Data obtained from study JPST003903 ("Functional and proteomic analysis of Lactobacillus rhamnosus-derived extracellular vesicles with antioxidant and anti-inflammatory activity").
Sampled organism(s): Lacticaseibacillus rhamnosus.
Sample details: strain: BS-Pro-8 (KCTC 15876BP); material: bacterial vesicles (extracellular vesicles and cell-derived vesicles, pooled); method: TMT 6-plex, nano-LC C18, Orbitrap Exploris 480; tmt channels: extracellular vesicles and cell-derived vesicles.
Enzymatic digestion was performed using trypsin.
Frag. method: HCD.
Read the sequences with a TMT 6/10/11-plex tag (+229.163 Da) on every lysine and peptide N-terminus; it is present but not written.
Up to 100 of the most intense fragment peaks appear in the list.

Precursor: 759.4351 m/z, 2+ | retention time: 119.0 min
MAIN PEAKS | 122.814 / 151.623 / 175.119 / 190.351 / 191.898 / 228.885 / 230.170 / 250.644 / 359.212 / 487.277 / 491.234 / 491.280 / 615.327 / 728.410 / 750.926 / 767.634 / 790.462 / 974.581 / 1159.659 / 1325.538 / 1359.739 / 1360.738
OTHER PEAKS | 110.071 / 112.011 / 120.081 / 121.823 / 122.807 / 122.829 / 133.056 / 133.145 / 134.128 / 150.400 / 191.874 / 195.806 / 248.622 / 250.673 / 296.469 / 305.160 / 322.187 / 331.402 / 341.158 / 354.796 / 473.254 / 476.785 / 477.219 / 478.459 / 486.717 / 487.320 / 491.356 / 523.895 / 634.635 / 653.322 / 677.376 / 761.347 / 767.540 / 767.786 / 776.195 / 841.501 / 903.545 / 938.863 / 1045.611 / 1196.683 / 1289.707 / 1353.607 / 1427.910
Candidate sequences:
#1 ENAAILNAGLFR, near certain, 99%
Mods: only the fixed ones; Chemical formula: C65[13C]4H113N18[15N]O19; Monoisotopic mass: 1516.8565 Da; Mass error: -0.5 ppm; Backbone bonds with an ion: 8 of 11; Measured neutral mass: 1516.856 Da; Order taken from the database: N7-L10
Interpreted peaks: 750.926 is precursor-NH3^2 | 728.410 is b5 | 615.327 is b4 | 230.170 is cleaved tag | 175.119 is y1 | 359.212 is b1 | 790.462 is y7 | 1159.659 is y11 | 974.581 is y9 | 305.160 is y2-NH3 | 1196.683 is b10 | 903.545 is y8 | 841.501 is b6 | 473.254 is b2 | 677.376 is y6 | 1045.611 is y10 | 322.187 is y2 | 120.081 is immonium F